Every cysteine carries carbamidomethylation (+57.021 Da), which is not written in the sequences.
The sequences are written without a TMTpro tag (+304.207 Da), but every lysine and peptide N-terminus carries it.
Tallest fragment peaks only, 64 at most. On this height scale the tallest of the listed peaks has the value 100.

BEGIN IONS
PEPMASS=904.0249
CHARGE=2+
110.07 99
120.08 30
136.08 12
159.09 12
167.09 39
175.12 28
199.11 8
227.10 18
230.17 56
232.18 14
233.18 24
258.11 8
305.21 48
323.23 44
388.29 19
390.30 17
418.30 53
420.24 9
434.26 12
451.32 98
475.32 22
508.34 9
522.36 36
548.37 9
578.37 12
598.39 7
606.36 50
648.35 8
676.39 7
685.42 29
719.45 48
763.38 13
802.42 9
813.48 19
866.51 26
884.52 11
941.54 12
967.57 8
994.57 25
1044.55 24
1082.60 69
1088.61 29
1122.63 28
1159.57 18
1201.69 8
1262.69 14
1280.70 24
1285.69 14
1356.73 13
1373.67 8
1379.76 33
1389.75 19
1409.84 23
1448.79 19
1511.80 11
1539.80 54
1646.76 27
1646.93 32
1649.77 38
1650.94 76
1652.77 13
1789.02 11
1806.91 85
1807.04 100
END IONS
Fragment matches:
y(1) +K 451.32
y(2) +A 522.36
y(3) +Y 685.42
y(4) +Q 813.48
y(5) +Q 941.54
y(6) +F 1088.61
y(7) +I 1201.69
y(9) +GM 1389.75
b(1) +L 418.30
b(2) +G 475.32
b(3) +M 606.36
b(4) +I 719.45
b(5) +F 866.51
b(6) +Q 994.57
b(7) +Q 1122.63
b(8) +Y 1285.69
b(9) +A 1356.73
a(1) 390.30
a(3) 578.37
p 1807.04
imm. F 120.08
imm. Y 136.08
cleaved tag 305.21
Plausible peptides:
* LGMIFQQYAK (confidence 99%)
Modified residues: only the fixed ones
Elemental formula: C72[13C]14H137N15[15N]4O20S
Precursor mass error: -0.4 ppm
Share of listed intensity explained: 42%
Backbone bonds with an ion: 9 of 9
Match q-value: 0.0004
Protein match: Peroxisomal multifunctional enzyme type 2 (HSD17B4, A0A9F2N745)
Protein positions: 729-738
Observed mass: 1806.035 Da
Order taken from the database: none

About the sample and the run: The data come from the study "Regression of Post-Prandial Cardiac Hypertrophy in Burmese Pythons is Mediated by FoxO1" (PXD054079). Origin (species): Python bivittatus. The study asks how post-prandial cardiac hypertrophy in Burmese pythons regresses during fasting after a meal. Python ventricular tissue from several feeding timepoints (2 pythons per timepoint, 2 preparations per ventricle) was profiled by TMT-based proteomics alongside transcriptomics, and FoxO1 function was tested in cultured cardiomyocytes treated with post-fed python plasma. Recorded for this sample: material: heart ventricle tissue; mixed: pooled feeding timepoints (TMT multiplex). Enzyme used for proteolysis: trypsin. Data were collected on Q Exactive HF-X. Fragment peaks have been charge-reduced to 1+ wherever their charge could be determined.